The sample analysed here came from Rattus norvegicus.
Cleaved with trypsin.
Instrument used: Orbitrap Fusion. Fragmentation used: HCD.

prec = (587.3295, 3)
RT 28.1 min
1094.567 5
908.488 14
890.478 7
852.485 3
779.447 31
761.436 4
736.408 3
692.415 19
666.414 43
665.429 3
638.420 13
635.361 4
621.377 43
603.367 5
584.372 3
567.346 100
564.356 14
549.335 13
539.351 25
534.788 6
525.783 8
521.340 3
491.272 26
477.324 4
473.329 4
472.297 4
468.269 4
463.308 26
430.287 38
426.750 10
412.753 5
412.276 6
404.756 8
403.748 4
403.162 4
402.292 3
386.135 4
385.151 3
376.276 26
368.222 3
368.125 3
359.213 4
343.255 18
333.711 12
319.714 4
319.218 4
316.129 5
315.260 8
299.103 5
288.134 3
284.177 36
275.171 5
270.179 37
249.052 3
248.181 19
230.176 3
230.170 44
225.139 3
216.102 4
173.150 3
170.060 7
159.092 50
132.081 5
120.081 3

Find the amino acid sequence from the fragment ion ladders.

The 3+ precursor ion, m/z 587.3295, has neutral mass 1758.967 Da.

y series | from C-terminus | start H2O + H+ (19.018):
y1 376.276: +357.258 = K(+229.16)
y2 463.308: +87.032 = S
y3 564.356: +101.048 = T
y4 621.377: +57.021 = G
y5 692.415: +71.038 = A
y6 779.447: +87.032 = S
y7 908.488: +129.041 = E
y8 1094.567: +186.079 = W
Spacing between the final y ion and MH+: 665.41 = residues left unassigned

b series, read from the N-terminus, beginning at a proton (1.007):
b1 343.255: +342.248 = L/I with the terminal +229.16
b2 430.287: +87.032 = S
b3 567.346: +137.059 = H
b4 666.414: +99.068 = V

matched_peptide = (tmt)-ISHVWESAGTSK(tmt); calculated_mass = 1758.967 Da. The mass differences alone cannot distinguish L from I.

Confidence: 99%
Interpreted peaks:
| m/z | ion |
|---|---|
| 567.35 | b3 |
| 159.09 | immonium W |
| 230.17 | tag ion |
| 666.41 | b4 |
| 621.38 | y4 |
| 430.29 | b2 |
| 284.18 | b3++ |
| 779.45 | y6 |
| 463.31 | y2 |
| 491.27 | b6++ |
| 376.28 | y1 |
| 539.35 | a3 |
| 692.42 | y5 |
| 343.26 | b1 |
| 908.49 | y7 |
| 564.36 | y3 |
| 549.34 | b3-H2O |
| 638.42 | a4 |
| 333.71 | b4++ |
| 426.75 | b5++ |
| 525.78 | b7-H2O++ |
| 315.26 | a1 |
| 890.48 | y7-H2O |
| 534.79 | b7++ |
| 412.28 | b2-H2O |
| 1094.57 | y8 |
| 316.13 | internal WE |
| 275.17 | b3-H2O++ |
| 603.37 | y4-H2O |
| 761.44 | y6-H2O |
| 403.16 | internal WES |
| 385.15 | internal WES-H2O |
| 402.29 | a2 |
| 288.13 | internal WE-CO |